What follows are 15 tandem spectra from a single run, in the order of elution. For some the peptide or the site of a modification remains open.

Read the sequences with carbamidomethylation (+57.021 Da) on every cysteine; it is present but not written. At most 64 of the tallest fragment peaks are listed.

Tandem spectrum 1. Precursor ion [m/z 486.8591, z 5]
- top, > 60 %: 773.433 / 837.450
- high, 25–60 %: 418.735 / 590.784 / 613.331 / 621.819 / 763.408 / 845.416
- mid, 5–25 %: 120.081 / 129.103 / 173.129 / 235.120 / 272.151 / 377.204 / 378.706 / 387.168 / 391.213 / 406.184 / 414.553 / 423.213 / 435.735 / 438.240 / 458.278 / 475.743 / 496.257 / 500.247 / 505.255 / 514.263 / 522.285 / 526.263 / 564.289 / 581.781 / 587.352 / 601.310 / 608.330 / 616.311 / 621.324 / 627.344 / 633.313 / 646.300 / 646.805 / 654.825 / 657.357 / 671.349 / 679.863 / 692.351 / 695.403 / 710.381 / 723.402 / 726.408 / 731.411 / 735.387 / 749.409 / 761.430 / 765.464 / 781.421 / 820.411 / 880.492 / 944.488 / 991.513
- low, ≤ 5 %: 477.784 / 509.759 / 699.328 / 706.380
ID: QLLLDRDPHGNVQVAM[Oxidation]IHTEK, strong
Intensity explained: 48% | Protein's organism: Toxoplasma gondii | Residues whose order the peaks leave open: Q1-D7, P8-N11, A15-M16, T19-K21
Fragment matches: y1-H2O = 129.103, y3 = 377.204, y10(3+) = 391.213, internal PHGN = 406.184, b7-H2O(2+) = 418.735, y7(2+) = 423.213, b13(3+) = 496.257, internal LDRD = 500.247, internal PHGNV = 505.255, y4 = 514.263, y14(3+) = 526.263, b11-H2O(2+) = 621.324, b11-NH3(2+) = 621.819, y5 = 627.344, internal PHGNVQ = 633.313, b12-NH3(2+) = 671.349, b12(2+) = 679.863, y6-CH4SO = 710.381, b13-NH3(2+) = 735.387, y7-CH4SO = 781.421, b7-NH3 = 837.450, y7 = 845.416, y8-CH4SO = 880.492, y8 = 944.488

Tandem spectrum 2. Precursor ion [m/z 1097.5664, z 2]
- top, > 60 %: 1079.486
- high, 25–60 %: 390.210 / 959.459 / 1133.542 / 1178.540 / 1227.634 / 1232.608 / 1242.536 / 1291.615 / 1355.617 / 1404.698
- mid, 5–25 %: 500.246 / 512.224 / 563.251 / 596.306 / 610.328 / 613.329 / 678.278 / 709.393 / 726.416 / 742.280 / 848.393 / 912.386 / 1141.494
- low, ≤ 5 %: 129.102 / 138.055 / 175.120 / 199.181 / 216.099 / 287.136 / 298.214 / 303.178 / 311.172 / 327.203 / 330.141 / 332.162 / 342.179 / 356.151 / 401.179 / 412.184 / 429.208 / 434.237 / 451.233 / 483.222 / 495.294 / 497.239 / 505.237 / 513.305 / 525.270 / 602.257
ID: ILASGANVILTTQGIDDM[Oxidation]AM[Oxidation]K, strong
Intensity explained: 34% | Protein's organism: Toxoplasma gondii | Residues whose order the peaks leave open: I1-A3, S4-A6, N7-V8, T12-Q13, G14-I15, M18-K21
Fragment matches: y1-H2O = 129.102, a2 = 199.181, internal ASG = 216.099, internal TQG = 287.136, b3 = 298.214, internal NVI = 327.203, internal SGAN = 330.141, internal GANV = 342.179, b6-H2O = 495.294, y4 = 512.224, b6 = 513.305, y5-CH4SO = 563.251, b7-NH3 = 610.328, y6-CH4SO = 678.278, b8-NH3 = 709.393, b8 = 726.416, y6 = 742.280, y8 = 912.386, y10 = 1141.494, y11-CH4SO = 1178.540, y11 = 1242.536, y12 = 1355.617

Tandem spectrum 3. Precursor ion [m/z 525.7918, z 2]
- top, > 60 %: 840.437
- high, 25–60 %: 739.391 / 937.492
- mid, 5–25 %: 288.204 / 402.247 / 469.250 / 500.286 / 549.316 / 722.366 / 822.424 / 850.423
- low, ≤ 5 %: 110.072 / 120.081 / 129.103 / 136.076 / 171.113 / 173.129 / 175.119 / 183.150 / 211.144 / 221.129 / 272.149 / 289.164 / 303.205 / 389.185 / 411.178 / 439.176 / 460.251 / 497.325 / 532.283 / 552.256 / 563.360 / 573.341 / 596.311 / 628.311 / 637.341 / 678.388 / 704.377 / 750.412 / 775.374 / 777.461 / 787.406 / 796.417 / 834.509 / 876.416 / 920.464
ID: unknown

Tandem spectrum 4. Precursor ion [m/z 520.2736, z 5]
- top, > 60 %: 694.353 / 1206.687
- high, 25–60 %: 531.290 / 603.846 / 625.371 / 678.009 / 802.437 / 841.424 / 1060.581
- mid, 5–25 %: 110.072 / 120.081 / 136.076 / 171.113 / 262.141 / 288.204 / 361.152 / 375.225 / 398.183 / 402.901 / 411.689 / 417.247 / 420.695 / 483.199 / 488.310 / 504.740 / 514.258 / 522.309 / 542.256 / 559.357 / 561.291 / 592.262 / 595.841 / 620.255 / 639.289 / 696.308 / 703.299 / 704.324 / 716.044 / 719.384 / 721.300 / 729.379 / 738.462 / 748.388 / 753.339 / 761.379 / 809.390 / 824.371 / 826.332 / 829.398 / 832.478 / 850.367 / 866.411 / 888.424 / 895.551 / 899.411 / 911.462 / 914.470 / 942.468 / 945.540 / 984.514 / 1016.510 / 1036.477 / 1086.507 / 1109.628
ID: LGAGGPLGM[Oxidation]SHPYHPGSNLLHLLDK, strong
Intensity explained: 37% | Protein's organism: Toxoplasma gondii | Residues whose order the peaks leave open: L1-G2, A3-L7, G8-H11, P12-H14, G16-L19, D24-K25
Fragment matches: imm. H = 110.072, imm. Y = 136.076, b2 = 171.113, y2 = 262.141, y3 = 375.225, internal HPY = 398.183, y11(3+) = 402.901, y4 = 488.310, y11(2+) = 603.846, y5 = 625.371, internal PYHPGS = 639.289, y18(3+) = 678.009, y6 = 738.462, y14(2+) = 802.437, y18-CH4SO(2+) = 984.514, y18(2+) = 1016.510, y10 = 1109.628, y11 = 1206.687

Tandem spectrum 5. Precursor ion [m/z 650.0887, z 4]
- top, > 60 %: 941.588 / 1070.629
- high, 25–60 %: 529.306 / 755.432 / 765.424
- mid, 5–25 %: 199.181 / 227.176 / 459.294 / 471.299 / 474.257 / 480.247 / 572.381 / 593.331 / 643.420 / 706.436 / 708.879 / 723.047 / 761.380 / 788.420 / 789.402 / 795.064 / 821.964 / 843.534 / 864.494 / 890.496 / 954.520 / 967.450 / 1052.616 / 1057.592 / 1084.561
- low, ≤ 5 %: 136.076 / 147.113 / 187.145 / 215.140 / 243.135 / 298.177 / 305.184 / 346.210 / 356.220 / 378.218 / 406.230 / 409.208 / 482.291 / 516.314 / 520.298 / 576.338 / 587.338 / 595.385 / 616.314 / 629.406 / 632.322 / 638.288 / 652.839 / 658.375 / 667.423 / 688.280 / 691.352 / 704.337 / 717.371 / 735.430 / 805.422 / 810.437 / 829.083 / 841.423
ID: LTTDGTDNHLLLMDLRPDGITGTK, very strong
Intensity explained: 32% | Protein's organism: Toxoplasma gondii | Residues whose order the peaks leave open: L1-T2, G5-N8, L12-D14, L15-R16, P17-D18, G19-I20, G22-T23
Fragment matches: y1 = 147.113, a2 = 187.145, b2 = 215.140, b3-H2O = 298.177, y3 = 305.184, y4 = 406.230, internal LLLM = 471.299, y10-H2O(2+) = 520.298, y10(2+) = 529.306, y6 = 576.338, y13(2+) = 708.879, y20(3+) = 723.047, y21(3+) = 761.380, y14(2+) = 765.424, y8 = 788.420, y22(3+) = 795.064, y15(2+) = 821.964, y16(2+) = 890.496, y10 = 1057.592

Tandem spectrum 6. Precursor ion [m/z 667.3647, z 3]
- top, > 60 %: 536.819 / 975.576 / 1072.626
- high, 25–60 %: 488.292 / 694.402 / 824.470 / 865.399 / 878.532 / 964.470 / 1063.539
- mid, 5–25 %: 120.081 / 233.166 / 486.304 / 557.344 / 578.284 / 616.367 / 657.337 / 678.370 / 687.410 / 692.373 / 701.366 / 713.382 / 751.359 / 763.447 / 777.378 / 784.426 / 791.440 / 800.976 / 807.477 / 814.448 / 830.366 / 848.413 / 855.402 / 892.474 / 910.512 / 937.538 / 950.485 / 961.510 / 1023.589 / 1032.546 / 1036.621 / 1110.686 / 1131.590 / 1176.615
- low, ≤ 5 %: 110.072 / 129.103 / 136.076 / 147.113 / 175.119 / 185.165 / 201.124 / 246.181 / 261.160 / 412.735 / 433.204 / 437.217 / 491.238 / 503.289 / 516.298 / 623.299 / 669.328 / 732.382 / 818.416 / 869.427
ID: VAEHWQNVVLHALQEVK, very strong
Intensity explained: 30% | Residues whose order the peaks leave open: V1-H4, Q14-E15
Fragment matches: imm. H = 110.072, y1-H2O = 129.103, y1 = 147.113, y2 = 246.181, y7(2+) = 412.735, b7(2+) = 433.204, b4 = 437.217, y4 = 503.289, y5 = 616.367, b5 = 623.299, b11(2+) = 657.337, y6 = 687.410, b6 = 751.359, y7 = 824.470, b7 = 865.399, b15-NH3(2+) = 869.427, y8 = 937.538, b8 = 964.470, y9 = 1036.621, b9 = 1063.539, b10 = 1176.615

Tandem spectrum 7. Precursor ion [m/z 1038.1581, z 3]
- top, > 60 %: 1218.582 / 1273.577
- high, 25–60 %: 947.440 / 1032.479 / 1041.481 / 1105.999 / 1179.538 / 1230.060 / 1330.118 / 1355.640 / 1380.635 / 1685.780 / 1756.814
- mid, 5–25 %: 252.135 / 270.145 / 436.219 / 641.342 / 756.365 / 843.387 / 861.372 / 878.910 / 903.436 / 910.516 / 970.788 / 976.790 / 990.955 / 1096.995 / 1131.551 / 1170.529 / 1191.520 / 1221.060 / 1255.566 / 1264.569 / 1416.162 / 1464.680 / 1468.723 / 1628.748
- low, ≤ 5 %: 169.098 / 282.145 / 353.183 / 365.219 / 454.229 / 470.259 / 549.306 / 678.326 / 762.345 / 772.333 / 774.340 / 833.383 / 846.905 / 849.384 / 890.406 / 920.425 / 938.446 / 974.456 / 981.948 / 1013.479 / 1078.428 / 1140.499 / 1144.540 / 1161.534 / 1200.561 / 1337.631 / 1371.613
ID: [Acetyl]-AAPATLSTFETSHAGCLHSVEFDFFATR, very strong
Intensity explained: 91% | Protein's organism: Toxoplasma gondii | Residues whose order the peaks leave open: A1-A2, F24-R28
Fragment matches: internal AP = 169.098, internal PAT-H2O = 252.135, internal PAT = 270.145, b3 = 282.145, b4 = 353.183, b5-H2O = 436.219, b5 = 454.229, internal PATLS = 470.259, b6-H2O = 549.306, y5 = 641.342, y11(2+) = 678.326, y6 = 756.365, y14(2+) = 843.387, y15(2+) = 878.910, y7 = 903.436, y16(2+) = 947.440, y26(3+) = 976.790, y17-H2O(2+) = 981.948, y17(2+) = 990.955, y8 = 1032.479, y18(2+) = 1041.481, y19-H2O(2+) = 1096.995, y19(2+) = 1105.999, y9 = 1131.551, y20-H2O(2+) = 1170.529, y20(2+) = 1179.538, y10-H2O = 1200.561, y10 = 1218.582, y21-H2O(2+) = 1221.060, y21(2+) = 1230.060, y22-H2O(2+) = 1264.569, y22(2+) = 1273.577, y23(2+) = 1330.118, y11-H2O = 1337.631, y11 = 1355.640, y24(2+) = 1380.635, y25(2+) = 1416.162, y26(2+) = 1464.680, y12 = 1468.723, y13 = 1628.748, y14 = 1685.780, y15 = 1756.814

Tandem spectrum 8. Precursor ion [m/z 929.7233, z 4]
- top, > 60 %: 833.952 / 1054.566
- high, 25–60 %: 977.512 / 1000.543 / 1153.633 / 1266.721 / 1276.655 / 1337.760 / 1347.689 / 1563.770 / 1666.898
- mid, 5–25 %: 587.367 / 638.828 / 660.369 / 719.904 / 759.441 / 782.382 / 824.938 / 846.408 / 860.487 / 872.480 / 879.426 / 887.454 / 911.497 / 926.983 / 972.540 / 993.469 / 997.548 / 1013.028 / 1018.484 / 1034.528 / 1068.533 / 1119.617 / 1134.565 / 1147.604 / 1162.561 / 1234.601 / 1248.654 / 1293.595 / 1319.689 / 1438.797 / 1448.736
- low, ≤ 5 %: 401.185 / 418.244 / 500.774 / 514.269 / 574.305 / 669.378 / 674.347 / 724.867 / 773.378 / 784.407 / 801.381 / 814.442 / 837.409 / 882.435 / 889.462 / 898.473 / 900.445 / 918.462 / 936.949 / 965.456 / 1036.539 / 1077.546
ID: IGLFRPGMQFEATDQATGEPMTALVGHTVLEATAR, very strong
Intensity explained: 89% | Protein's organism: Toxoplasma gondii | Residues whose order the peaks leave open: I1-R5, P6-M8, P20-M21, L30-E31, A32-R35
Fragment matches: internal PMTA = 401.185, y4 = 418.244, b9(2+) = 500.774, internal PMTAL = 514.269, b10(2+) = 574.305, b5 = 587.367, b11(2+) = 638.828, y6 = 660.369, y13(2+) = 669.378, b12(2+) = 674.347, y14(2+) = 719.904, b13(2+) = 724.867, y7 = 759.441, b14-H2O(2+) = 773.378, b14(2+) = 782.382, y16-H2O(2+) = 824.938, y16(2+) = 833.952, b15-H2O(2+) = 837.409, b15(2+) = 846.408, y8 = 860.487, b8 = 872.480, y17-H2O(2+) = 889.462, y17(2+) = 898.473, y18-NH3(2+) = 918.462, y18(2+) = 926.983, a9 = 972.540, y19(2+) = 977.512, y9 = 997.548, b9 = 1000.543, y20(2+) = 1013.028, y10-H2O = 1036.539, y10 = 1054.566, y21-NH3(2+) = 1068.533, a10 = 1119.617, y22(2+) = 1134.565, b10 = 1147.604, y11 = 1153.633, a11 = 1248.654, y12 = 1266.721, b11 = 1276.655, a12 = 1319.689, y13 = 1337.760, b12 = 1347.689, y14 = 1438.797, b13 = 1448.736, b14 = 1563.770, y16 = 1666.898

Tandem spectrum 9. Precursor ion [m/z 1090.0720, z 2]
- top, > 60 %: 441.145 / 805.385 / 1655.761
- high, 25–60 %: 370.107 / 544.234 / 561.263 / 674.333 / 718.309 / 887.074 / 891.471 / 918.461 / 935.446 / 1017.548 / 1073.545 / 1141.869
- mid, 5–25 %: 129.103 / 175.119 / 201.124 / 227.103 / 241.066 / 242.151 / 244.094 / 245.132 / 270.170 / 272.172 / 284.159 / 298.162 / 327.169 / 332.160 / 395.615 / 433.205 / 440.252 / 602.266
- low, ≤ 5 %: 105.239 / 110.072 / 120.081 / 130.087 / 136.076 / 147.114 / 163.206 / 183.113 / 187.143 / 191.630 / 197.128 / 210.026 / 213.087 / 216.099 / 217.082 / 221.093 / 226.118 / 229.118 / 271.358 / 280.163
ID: LGVSTIYGIEEVLMIQDNGK, strong
Intensity explained: 30% | Residues whose order the peaks leave open: L1-E11, M14-I15, D17-G19
Fragment matches: y1-H2O = 129.103, y1-NH3 = 130.087, imm. Y = 136.076, y1 = 147.114, y4 = 433.205, b5-H2O = 440.252, y5-NH3 = 544.234, y5 = 561.263, y7 = 805.385, y8 = 918.461, y9 = 1017.548

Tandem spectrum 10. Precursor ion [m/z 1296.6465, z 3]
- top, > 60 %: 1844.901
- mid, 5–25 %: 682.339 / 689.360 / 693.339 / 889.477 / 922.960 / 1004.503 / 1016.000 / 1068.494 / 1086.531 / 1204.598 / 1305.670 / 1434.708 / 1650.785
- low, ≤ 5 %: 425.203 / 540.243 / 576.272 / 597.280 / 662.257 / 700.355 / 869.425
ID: EEALKEPAAM[Oxidation]VEAVTATVWPQNAETTVDSLLSQGER selected as M+1, strong
Intensity explained: 86% | Residues whose order the peaks leave open: E1-E6, P7-M10, V11-A13, V14-V18, P20-A23, T25-V27, S29-L30, S32-R36
Fragment matches: b4-H2O = 425.203, internal PQNAE = 540.243, y5 = 576.272, b6-H2O = 682.339, y6 = 689.360, b13(2+) = 693.339, b6 = 700.355, y8 = 889.477, y17(2+) = 922.960, y9 = 1004.503, y18(2+) = 1016.000, b10-H2O = 1068.494, b10 = 1086.531, y12 = 1305.670, y13 = 1434.708, y17 = 1844.901

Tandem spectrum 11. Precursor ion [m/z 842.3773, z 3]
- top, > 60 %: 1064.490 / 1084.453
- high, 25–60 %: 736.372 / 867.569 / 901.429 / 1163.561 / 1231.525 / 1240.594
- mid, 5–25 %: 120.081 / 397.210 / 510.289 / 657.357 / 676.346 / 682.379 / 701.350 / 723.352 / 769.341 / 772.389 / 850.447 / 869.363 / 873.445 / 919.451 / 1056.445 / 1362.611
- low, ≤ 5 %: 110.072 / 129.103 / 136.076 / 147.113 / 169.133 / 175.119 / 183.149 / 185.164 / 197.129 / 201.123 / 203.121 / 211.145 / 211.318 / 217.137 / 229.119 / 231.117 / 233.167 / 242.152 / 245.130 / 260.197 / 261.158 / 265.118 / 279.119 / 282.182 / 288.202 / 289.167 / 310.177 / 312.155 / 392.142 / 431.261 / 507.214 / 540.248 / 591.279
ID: DMMTHGPVSGAFMVYEDFLSYK, very strong
Intensity explained: 60% | Protein's organism: Toxoplasma gondii | Residues whose order the peaks leave open: D1-V8, S9-G10
Fragment matches: imm. H = 110.072, imm. F = 120.081, y1-H2O = 129.103, imm. Y = 136.076, y1 = 147.113, internal PV-CO = 169.133, internal PV = 197.129, internal LS = 201.123, internal MV-CO = 203.121, internal MV = 231.117, internal FL-CO = 233.167, internal FL = 261.158, y2 = 310.177, internal EDF = 392.142, y3 = 397.210, b10(2+) = 507.214, y4 = 510.289, y5 = 657.357, y6 = 772.389, b8 = 869.363, y7 = 901.429, y8 = 1064.490, b11 = 1084.453, y9 = 1163.561, b12 = 1231.525

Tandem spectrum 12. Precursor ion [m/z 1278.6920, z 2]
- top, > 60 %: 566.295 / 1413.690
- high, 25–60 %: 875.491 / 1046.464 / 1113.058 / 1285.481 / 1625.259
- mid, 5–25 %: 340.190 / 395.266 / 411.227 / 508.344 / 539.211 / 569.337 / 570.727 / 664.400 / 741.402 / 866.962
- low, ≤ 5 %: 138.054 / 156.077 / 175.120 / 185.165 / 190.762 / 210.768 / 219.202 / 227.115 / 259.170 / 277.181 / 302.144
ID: unidentified

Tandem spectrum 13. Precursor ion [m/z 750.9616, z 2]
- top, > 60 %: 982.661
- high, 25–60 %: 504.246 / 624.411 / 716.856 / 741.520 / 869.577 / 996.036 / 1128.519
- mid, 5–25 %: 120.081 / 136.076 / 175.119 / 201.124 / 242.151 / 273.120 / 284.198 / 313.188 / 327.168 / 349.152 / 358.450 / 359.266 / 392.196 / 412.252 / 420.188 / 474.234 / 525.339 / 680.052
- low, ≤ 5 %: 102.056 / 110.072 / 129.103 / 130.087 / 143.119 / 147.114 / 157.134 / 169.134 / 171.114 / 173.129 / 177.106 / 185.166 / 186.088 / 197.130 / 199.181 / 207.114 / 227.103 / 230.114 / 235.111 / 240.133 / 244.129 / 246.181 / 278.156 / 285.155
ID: FSNAVLQALVVLVK, very strong
Intensity explained: 50% | Protein's organism: Toxoplasma gondii | Residues whose order the peaks leave open: F1-S2, A8-V11
Fragment matches: imm. F = 120.081, y1-H2O = 129.103, y1-NH3 = 130.087, internal AV-CO = 143.119, y1 = 147.114, internal AV = 171.114, internal NA = 186.088, a2 = 207.114, b2 = 235.111, internal LQ = 242.151, y2 = 246.181, internal SNA = 273.120, internal AVL = 284.198, internal NAV = 285.155, internal LQA = 313.188, b3 = 349.152, y3 = 359.266, internal AVLQ = 412.252, b4 = 420.188, y7 = 741.520, y8 = 869.577, y9 = 982.661

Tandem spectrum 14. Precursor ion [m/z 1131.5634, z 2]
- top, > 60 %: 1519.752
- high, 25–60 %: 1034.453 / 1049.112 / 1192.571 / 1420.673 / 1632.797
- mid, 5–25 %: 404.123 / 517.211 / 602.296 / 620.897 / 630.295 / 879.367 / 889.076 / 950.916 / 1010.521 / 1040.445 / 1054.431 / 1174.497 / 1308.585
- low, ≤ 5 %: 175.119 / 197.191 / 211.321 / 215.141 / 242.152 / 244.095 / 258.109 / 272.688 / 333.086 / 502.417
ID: LCDGAIIVIDALEGVMSNTDR, strong
Intensity explained: 43% | Residues whose order the peaks leave open: L1-A5, I9-D10, A11-D20
Fragment matches: y1 = 175.119, internal GAI = 242.152, internal DGA = 244.095, internal CDG = 333.086, internal CDGA = 404.123, b5 = 517.211, a6 = 602.296, b6 = 630.295, y11 = 1192.571, y13 = 1420.673, y14 = 1519.752

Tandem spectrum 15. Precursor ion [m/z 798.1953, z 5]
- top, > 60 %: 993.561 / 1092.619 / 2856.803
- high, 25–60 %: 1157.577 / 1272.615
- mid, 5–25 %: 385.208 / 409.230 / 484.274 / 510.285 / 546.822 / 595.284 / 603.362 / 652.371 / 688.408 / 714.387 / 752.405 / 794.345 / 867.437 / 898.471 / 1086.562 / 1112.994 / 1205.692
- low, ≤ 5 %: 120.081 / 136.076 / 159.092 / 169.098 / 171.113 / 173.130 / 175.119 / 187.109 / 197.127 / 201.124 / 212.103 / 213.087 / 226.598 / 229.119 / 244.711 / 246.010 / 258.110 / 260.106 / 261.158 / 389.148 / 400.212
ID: SPTVVPAILDVLVAMGAEPDVQGGGPEDFEEDELTPHR, strong
Intensity explained: 48% | Protein's organism: Toxoplasma gondii | Residues whose order the peaks leave open: S1-V4, P6-A7, I8-D10, V13-E31, E33-L34, P36-H37
Fragment matches: imm. F = 120.081, internal PA = 169.098, internal VA = 171.113, internal TV-CO = 173.130, y1 = 175.119, internal VP = 197.127, internal TV = 201.124, internal GGP = 212.103, internal PD = 213.087, internal LD = 229.119, internal GAE = 258.110, internal AMG = 260.106, b4 = 385.208, internal MGAE = 389.148, y3 = 409.230, b5 = 484.274, y4 = 510.285, b7 = 652.371, y6 = 752.405, y7 = 867.437, b10 = 993.561, b11 = 1092.619, b12 = 1205.692

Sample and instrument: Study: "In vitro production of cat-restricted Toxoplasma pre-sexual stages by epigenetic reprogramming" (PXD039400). The study covers Homo sapiens and Toxoplasma gondii RH. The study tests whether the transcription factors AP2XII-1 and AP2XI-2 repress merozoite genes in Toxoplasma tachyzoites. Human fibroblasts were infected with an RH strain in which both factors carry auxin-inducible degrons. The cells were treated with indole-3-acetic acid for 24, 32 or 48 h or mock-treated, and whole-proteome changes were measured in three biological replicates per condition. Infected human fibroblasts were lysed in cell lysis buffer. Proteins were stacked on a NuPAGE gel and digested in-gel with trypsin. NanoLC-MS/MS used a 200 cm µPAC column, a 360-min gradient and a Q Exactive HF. The proteins were cleaved with trypsin. Data acquired on Q Exactive HF.